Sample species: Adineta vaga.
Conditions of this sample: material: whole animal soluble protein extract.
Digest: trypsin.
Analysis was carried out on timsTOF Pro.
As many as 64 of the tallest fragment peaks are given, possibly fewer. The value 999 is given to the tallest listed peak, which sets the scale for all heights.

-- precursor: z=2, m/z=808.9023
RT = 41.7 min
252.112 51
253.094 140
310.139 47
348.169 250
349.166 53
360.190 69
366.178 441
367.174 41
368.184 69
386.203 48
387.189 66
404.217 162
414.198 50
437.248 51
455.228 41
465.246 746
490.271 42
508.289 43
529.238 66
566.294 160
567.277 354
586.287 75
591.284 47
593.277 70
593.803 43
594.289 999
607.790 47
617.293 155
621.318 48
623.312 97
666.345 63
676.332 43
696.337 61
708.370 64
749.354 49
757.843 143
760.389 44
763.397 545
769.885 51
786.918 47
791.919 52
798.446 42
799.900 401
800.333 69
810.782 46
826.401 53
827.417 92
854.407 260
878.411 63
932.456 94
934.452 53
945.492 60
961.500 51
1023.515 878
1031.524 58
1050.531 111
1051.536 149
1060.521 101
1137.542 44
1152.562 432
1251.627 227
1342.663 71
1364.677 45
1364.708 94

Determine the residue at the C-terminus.
Residue: lysine (K).

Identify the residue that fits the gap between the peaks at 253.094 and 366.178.
The interval measures 113.084 and matches leucine or isoleucine (L/I), residue mass 113.084.

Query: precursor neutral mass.
Subtract 1.00728 from the m/z and multiply the result by 2: 1615.790 Da.

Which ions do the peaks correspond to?
404.22 (y3 +QEK), 567.28 (y4 +Y), 666.35 (y5 +V), 763.40 (y6 +P), 1023.52 (y8 +PY), 1152.56 (y9 +E), 1251.63 (y10 +V), 1364.71 (y11 +L), 253.09 (b2 +HD), 366.18 (b3 +L), 465.25 (b4 +V), 594.29 (b5 +E), 854.41 (b7 +PY), 1050.53 (b9 +PV), 386.20 (y3-H2O), 387.19 (y3-NH3), 455.23 (y7-NH3++), 348.17 (b3-H2O), 437.25 (a4), 566.29 (a5), 799.90 (parent-H2O++), 360.19 (internal-YPV), 617.29 (internal-PVYQE)

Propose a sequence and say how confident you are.
1. HDLVEPYPVYQEK, 99%

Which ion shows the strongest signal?
m/z 594.289 is labelled b5, which refers to the first 5 residues (HDLVE), charge 1+.

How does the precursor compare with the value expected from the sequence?
theoretical_mz=808.9014; error=+1.1 ppm.

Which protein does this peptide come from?
RNA helicase (EDS130_LOCUS29078, A0A815BLD6, Adineta ricciae), residues 565 to 577 (other genes whose proteins hold it: 17).